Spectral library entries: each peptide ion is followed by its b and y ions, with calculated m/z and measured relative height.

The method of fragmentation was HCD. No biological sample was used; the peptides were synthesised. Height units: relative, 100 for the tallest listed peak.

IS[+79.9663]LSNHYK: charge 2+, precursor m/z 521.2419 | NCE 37
147.11 53 y(1)
281.09 6 b(2)
310.18 53 y(2)
324.66 8 y(5)++
394.17 9 b(3)
447.24 66 y(3)
561.28 32 y(4)
648.31 100 y(5)
761.39 25 y(6)
928.39 5 y(7)

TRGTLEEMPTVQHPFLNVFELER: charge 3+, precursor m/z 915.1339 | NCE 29
175.12 16 y(1)
417.25 4 y(3)
558.77 4 b(10)++
632.34 12 y(10)++
693.36 12 y(5)
700.87 16 y(11)++
740.86 24 b(13)++
787.39 12 b(7)
862.92 8 b(15)++
906.47 20 y(7)
913.48 4 y(15)++
918.43 28 b(8)
1019.55 8 y(8)
1099.56 4 b(19)++
1116.54 12 b(10)
1164.59 8 y(19)++
1166.62 12 y(9)
1215.60 16 b(11)
1263.67 100 y(10)
1343.66 44 b(12)
1400.73 12 y(11)
1480.72 8 b(13)

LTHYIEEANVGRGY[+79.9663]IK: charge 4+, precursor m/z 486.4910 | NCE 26
147.11 49 y(1)
215.14 18 b(2)
260.20 9 y(2)
352.20 19 b(3)
379.20 8 b(6)++
387.19 37 y(6)++
436.72 26 y(7)++
493.74 82 y(8)++
515.26 39 b(4)
529.26 100 y(9)++
576.94 11 y(14)+++
593.78 89 y(10)++
610.62 59 y(15)+++
628.35 28 b(5)
658.31 66 y(11)++
757.39 9 b(6)
773.37 9 y(6)
796.38 26 y(13)++
886.43 19 b(7)

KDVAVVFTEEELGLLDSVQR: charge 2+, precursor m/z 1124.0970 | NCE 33
175.12 24 y(1)
244.13 48 b(2)
303.18 6 y(2)
343.20 61 b(3)
402.25 6 y(3)
414.23 51 b(4)
489.28 93 y(4)
513.30 100 b(5)
604.30 19 y(5)
612.37 59 b(6)
717.39 19 y(6)
759.44 20 b(7)
830.47 9 y(7)
860.49 8 b(8)
887.49 47 y(8)
989.53 4 b(9)
1000.58 28 y(9)
1118.57 5 b(10)
1129.62 22 y(10)
1247.62 5 b(11)
1258.66 25 y(11)
1360.70 2 b(12)
1387.71 15 y(12)
1488.75 22 y(13)
1635.82 13 y(14)
1734.89 5 y(15)

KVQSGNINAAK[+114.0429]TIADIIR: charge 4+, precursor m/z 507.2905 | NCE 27
175.12 9 y(1)
201.15 2 y(3)++
228.17 3 b(2)
258.66 1 y(4)++
288.20 21 y(2)
294.18 7 y(5)++
307.67 4 b(6)++
350.72 5 y(6)++
356.23 11 b(3)
364.21 5 b(7)++
401.29 28 y(3)
421.23 6 b(8)++
443.26 4 b(4)
456.75 12 b(9)++
492.27 1 b(10)++
500.28 6 b(5)
516.31 70 y(4)
522.31 23 y(8)++
557.83 28 y(9)++
587.35 100 y(5)
593.35 29 y(10)++
613.34 3 b(11)++
614.33 66 b(6)
633.35 3 y(17)+++
650.37 27 y(11)++
663.86 9 b(12)++
700.44 19 y(6)
706.91 3 y(12)++
720.40 2 b(13)++
727.41 25 b(7)
801.48 32 y(7)
813.43 3 b(15)++
841.45 7 b(8)
912.49 4 b(9)
983.53 8 b(10)
1043.62 4 y(8)
1114.66 1 y(9)

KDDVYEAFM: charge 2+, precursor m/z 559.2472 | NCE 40
150.06 100 y(1)
244.13 20 b(2)
297.13 34 y(2)
359.16 19 b(3)
458.22 19 b(4)
621.29 16 b(5)
750.33 22 b(6)
821.37 20 b(7)
968.44 3 b(8)

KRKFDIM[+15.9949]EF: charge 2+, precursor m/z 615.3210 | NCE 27
442.16 14 y(3)
468.26 43 b(7)++
532.78 100 b(8)++
675.39 36 b(5)
788.48 21 b(6)
935.51 21 b(7)

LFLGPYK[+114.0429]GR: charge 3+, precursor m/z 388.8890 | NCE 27
175.12 3 y(1)
232.14 29 y(2)
261.16 35 b(2)
319.17 3 y(4)++
367.70 100 y(5)++
374.24 1 b(3)
396.21 53 y(6)++
431.27 5 b(4)
452.75 14 y(7)++
474.28 37 y(3)
528.32 1 b(5)
637.34 36 y(4)
734.39 32 y(5)
791.42 60 y(6)
904.50 3 y(7)

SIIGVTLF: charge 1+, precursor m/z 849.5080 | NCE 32
166.09 15 y(1)
201.12 45 b(2)
279.17 17 y(2)
314.21 23 b(3)
371.23 100 b(4)
470.30 10 b(5)
571.34 16 b(6)

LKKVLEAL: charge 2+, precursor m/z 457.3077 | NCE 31
132.10 100 y(1)
203.14 65 y(2)
242.19 17 b(2)
332.18 6 y(3)
356.24 7 b(6)++
370.28 7 b(3)
391.76 20 b(7)++
400.77 11 y(7)++
445.27 4 y(4)
469.35 22 b(4)
582.43 12 b(5)
672.43 56 y(6)
711.48 25 b(6)
782.51 42 b(7)
800.52 44 y(7)